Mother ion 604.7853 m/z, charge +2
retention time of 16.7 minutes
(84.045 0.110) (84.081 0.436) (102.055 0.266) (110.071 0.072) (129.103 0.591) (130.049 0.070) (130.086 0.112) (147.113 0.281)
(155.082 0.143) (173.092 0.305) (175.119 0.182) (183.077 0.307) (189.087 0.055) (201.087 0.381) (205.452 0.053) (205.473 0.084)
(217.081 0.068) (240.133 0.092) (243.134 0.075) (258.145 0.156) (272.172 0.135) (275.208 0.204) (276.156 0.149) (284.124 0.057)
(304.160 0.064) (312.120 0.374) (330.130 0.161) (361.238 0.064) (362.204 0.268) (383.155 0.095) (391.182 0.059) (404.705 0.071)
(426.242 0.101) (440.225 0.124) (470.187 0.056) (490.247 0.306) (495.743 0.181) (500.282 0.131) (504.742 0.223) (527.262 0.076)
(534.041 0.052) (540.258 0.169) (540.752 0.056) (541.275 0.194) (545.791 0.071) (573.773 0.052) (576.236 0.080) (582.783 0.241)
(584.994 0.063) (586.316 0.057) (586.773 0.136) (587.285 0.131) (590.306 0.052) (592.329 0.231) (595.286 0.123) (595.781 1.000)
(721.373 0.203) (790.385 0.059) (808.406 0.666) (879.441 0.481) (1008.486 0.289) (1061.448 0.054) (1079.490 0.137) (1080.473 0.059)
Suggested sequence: EAEASESTEKK
Assignment confidence: 0.99
Competing matches: n/a
Mass error: -0.6 ppm; Intensity explained: 67%; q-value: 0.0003; Protein's organism: Homo sapiens; Order not fixed by the main ion series: S7-E9
Marked peaks:
| m/z | ion |
|---|---|
| 84.045 | immonium E-H2O |
| 84.081 | immonium K-NH3 |
| 102.055 | a1 |
| 129.103 | y1-H2O |
| 130.086 | y1-NH3 |
| 147.113 | y1 |
| 173.092 | a2 |
| 183.077 | b2-H2O |
| 189.087 | internal ST |
| 201.087 | b2 |
| 217.081 | internal SE |
| 240.133 | internal EK-H2O |
| 258.145 | internal EK |
| 275.208 | y2 |
| 312.120 | b3-H2O |
| 330.130 | b3 |
| 383.155 | b4-H2O |
| 404.705 | y7^2 |
| 440.225 | y8^2 |
| 470.187 | b5-H2O |
| 495.743 | y9-H2O^2 |
| 504.742 | y9^2 |
| 540.258 | y10^2 |
| 592.329 | y5 |
| 595.781 | precursor-H2O^2 |
| 721.373 | y6 |
| 808.406 | y7 |
| 879.441 | y8 |
| 1008.486 | y9 |

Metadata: Organism of origin: Homo sapiens. The digestion used trypsin. Mass spectrometer Q Exactive HF, fragmentation HCD.